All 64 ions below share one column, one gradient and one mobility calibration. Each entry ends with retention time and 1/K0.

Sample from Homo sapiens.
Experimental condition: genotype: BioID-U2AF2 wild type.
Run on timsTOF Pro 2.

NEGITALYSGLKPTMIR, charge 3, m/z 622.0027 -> 1/K0 0.932, RT 75.7 min
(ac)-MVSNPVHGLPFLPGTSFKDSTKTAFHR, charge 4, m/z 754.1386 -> 1/K0 1.030, RT 89.8 min
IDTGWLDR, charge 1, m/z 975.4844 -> 1/K0 1.298, RT 59.1 min
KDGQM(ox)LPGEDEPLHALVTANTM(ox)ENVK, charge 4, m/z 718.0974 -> 1/K0 0.975, RT 63.4 min
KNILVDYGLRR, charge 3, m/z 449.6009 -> 1/K0 0.791, RT 46.7 min
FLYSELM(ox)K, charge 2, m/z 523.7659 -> 1/K0 0.898, RT 56.3 min
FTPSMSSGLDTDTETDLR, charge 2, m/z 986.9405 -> 1/K0 1.172, RT 65.4 min
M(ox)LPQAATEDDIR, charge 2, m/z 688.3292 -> 1/K0 0.992, RT 46.5 min
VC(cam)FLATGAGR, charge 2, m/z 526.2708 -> 1/K0 0.886, RT 50.9 min
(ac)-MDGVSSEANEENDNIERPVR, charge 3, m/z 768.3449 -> 1/K0 1.000, RT 58.0 min
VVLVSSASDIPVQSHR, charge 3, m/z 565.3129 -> 1/K0 0.890, RT 55.6 min
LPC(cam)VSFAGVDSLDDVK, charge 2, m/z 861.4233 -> 1/K0 1.116, RT 82.0 min
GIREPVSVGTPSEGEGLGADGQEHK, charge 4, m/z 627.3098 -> 1/K0 0.979, RT 49.3 min
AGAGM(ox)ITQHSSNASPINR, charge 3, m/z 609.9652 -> 1/K0 0.858, RT 30.6 min
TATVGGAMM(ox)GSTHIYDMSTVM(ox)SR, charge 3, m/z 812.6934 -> 1/K0 1.070, RT 58.5 min
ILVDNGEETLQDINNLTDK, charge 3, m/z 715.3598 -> 1/K0 0.979, RT 61.9 min
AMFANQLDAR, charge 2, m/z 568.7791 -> 1/K0 0.941, RT 52.2 min
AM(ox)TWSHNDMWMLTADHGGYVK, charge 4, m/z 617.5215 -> 1/K0 0.927, RT 67.0 min
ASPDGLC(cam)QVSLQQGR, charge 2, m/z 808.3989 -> 1/K0 1.060, RT 53.1 min
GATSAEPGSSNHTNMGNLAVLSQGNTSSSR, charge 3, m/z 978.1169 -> 1/K0 1.026, RT 54.2 min
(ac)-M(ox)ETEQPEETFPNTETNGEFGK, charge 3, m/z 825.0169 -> 1/K0 1.064, RT 67.0 min
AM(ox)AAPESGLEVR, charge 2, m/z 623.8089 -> 1/K0 0.944, RT 40.6 min
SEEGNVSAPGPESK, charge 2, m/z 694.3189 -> 1/K0 0.972, RT 29.9 min
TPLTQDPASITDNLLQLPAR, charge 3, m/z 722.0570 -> 1/K0 0.972, RT 90.8 min
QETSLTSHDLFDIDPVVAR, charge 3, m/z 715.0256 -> 1/K0 0.903, RT 80.4 min
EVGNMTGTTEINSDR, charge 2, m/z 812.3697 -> 1/K0 1.055, RT 42.7 min
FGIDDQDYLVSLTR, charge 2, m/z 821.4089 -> 1/K0 1.072, RT 85.3 min
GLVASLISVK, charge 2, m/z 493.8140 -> 1/K0 0.872, RT 70.6 min
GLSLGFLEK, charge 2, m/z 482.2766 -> 1/K0 0.851, RT 73.3 min
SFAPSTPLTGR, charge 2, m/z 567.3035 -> 1/K0 0.914, RT 53.8 min
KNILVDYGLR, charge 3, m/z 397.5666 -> 1/K0 0.769, RT 56.7 min
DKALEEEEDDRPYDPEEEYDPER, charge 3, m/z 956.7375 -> 1/K0 1.003, RT 54.9 min
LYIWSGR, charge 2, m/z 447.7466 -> 1/K0 0.837, RT 58.4 min
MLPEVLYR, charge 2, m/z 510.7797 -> 1/K0 0.869, RT 63.0 min
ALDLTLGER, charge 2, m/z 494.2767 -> 1/K0 0.870, RT 56.6 min
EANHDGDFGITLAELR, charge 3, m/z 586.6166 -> 1/K0 0.892, RT 72.1 min
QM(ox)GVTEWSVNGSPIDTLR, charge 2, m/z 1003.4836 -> 1/K0 1.168, RT 74.8 min
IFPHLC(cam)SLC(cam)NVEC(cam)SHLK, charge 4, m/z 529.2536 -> 1/K0 0.875, RT 61.8 min
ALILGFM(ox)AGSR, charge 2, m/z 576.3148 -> 1/K0 0.900, RT 67.6 min
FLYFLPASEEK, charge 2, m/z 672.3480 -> 1/K0 0.981, RT 77.8 min
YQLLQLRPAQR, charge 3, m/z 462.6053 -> 1/K0 0.805, RT 55.3 min
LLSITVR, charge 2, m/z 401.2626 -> 1/K0 0.807, RT 56.3 min
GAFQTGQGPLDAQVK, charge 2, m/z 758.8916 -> 1/K0 1.045, RT 55.0 min
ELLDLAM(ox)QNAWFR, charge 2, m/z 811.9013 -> 1/K0 1.077, RT 88.4 min
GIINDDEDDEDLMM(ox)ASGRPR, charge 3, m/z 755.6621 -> 1/K0 1.012, RT 59.1 min
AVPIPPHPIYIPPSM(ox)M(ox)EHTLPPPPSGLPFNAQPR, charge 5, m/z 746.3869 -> 1/K0 1.103, RT 81.5 min
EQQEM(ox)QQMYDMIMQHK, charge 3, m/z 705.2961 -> 1/K0 0.949, RT 63.0 min
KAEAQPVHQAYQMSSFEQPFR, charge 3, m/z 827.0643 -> 1/K0 0.983, RT 58.3 min
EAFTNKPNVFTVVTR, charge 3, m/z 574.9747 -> 1/K0 0.824, RT 61.9 min
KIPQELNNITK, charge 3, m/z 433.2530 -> 1/K0 0.722, RT 42.9 min
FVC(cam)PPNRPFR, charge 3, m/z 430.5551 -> 1/K0 0.840, RT 43.7 min
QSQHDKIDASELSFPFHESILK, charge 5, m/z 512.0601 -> 1/K0 0.861, RT 73.1 min
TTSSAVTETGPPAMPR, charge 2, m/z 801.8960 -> 1/K0 1.044, RT 48.5 min
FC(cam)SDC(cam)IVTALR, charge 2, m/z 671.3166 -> 1/K0 0.980, RT 65.7 min
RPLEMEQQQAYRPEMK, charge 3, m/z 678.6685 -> 1/K0 0.942, RT 40.8 min
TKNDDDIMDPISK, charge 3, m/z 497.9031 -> 1/K0 0.766, RT 46.5 min
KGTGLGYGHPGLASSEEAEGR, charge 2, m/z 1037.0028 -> 1/K0 1.182, RT 36.4 min
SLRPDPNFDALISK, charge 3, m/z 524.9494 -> 1/K0 0.799, RT 65.6 min
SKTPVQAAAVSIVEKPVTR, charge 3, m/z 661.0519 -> 1/K0 1.011, RT 54.1 min
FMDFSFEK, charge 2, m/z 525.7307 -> 1/K0 0.877, RT 71.2 min
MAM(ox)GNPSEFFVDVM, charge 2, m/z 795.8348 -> 1/K0 1.040, RT 97.2 min
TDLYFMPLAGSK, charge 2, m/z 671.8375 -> 1/K0 0.959, RT 79.3 min
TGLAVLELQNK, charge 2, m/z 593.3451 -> 1/K0 0.926, RT 64.6 min
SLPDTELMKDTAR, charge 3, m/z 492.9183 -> 1/K0 0.842, RT 52.3 min